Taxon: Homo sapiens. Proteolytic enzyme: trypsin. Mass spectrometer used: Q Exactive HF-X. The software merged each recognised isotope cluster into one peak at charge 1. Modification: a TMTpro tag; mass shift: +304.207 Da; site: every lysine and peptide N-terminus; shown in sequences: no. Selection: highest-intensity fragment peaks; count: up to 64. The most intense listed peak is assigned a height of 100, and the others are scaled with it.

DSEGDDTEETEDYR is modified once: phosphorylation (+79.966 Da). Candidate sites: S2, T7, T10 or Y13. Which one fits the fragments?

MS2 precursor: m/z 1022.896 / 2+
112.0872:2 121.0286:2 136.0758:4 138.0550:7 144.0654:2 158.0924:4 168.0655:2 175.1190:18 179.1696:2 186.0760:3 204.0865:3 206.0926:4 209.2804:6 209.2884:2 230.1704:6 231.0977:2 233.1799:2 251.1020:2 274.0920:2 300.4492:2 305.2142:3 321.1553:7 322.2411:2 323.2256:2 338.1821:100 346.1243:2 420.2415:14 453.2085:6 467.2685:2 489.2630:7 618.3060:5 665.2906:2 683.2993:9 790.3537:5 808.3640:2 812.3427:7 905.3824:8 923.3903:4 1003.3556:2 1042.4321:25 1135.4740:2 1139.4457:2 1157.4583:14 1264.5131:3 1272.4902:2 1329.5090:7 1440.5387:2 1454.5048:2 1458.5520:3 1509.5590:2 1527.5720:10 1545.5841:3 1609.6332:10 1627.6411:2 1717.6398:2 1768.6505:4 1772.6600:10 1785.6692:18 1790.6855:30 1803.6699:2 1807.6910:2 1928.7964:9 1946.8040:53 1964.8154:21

Checked against y8 at 1042.4321, y9 at 1157.4583 and y11 at 1329.5090: S2 fits, no fit for T7. Judged by y5 at 683.2993, y8 at 1042.4321 and y9 at 1157.4583, the fit is to S2 and not to T10. Evidence: y2 at 338.1821, y8 at 1042.4321 and y9 at 1157.4583. Fits S2. Does not fit Y13. The site turns out to be S2: DS[+79.9663]EGDDTEETEDYR.

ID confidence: 99%
Labelled peaks: 112.0872 is imm(R-NH3), 136.0758 is imm(Y), 158.0924 is y1-NH3, 175.1190 is y1, 231.0977 is internal-TE, 305.2142 is intact tag, 321.1553 is y2-NH3, 338.1821 is y2, 346.1243 is internal-DTE, 420.2415 is b1, 453.2085 is y3, 489.2630 is b2-H3PO4, 618.3060 is b3-H3PO4, 665.2906 is y5-H2O, 683.2993 is y5, 790.3537 is b5-H3PO4, 812.3427 is y6, 905.3824 is b6-H3PO4, 1003.3556 is b6, 1042.4321 is y8, 1135.4740 is b8-H3PO4, 1139.4457 is y9-H2O, 1157.4583 is y9, 1264.5131 is b9-H3PO4, 1272.4902 is y10, 1329.5090 is y11, 1440.5387 is y12-H2O, 1458.5520 is y12, 1527.5720 is y13-H3PO4, 1609.6332 is b12-H3PO4